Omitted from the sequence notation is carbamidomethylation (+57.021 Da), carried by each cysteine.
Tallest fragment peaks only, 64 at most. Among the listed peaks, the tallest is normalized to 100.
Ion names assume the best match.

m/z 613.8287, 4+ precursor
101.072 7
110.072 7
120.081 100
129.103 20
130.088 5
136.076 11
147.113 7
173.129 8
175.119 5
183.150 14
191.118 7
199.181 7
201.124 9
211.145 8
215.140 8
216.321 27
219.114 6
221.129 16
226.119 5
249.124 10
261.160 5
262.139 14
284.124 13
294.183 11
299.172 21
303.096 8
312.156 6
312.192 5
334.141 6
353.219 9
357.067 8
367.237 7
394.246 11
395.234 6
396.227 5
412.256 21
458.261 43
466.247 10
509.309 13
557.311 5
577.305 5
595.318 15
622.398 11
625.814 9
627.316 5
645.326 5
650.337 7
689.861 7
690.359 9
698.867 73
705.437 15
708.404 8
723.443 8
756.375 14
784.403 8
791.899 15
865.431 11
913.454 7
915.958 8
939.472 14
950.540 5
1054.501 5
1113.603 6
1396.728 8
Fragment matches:
120.081 → imm. F
698.867 → y12++
458.261 → y4
412.256 → b4
299.172 → b3
129.103 → y1-H2O
221.129 → int(TF-CO)
705.437 → b7-H2O
791.899 → y14++
595.318 → y5
262.139 → y2
183.150 → int(LP-CO)
756.375 → y13++
284.124 → int(ADP)
509.309 → b5
394.246 → b4-H2O
136.076 → imm. Y
865.431 → y15++
294.183 → int(PLT-H2O)
622.398 → b6
249.124 → int(TF)
466.247 → y12+++
690.359 → y12-NH3++
723.443 → b7
708.404 → y6
215.140 → int(LT)
915.958 → y16++
211.145 → int(LP)
1396.728 → y12
147.113 → y1
689.861 → y12-H2O++
650.337 → y11++
110.072 → imm. H
191.118 → int(FA-CO)
101.072 → a1
334.141 → int(FAD)
1113.603 → y9
312.156 → int(PVD)
219.114 → int(FA)
395.234 → b4-NH3
312.192 → int(PLT)
950.540 → y8
645.326 → int(PLTFAD)
557.311 → y9++
577.305 → y5-H2O
130.088 → y1-NH3
Ranking:
1. QGLLPLTFADPADYNKIHPVDK	99%
Error: +2.4 ppm
Matched intensity: 81%
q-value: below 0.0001
From protein: Aconitate hydratase, mitochondrial (ACO2, Q99798)
Position in protein: 702-723
Species: Homo sapiens
Precursor neutral mass: 2451.286 Da

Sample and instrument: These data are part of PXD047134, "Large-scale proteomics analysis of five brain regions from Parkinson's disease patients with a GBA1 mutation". The sample was sourced from Homo sapiens. Experimental condition: material: brain tissue; clinical group: idiopathic Parkinson's disease. Protein cleavage by trypsin. Fragmentation: HCD; instrument: Q Exactive HF.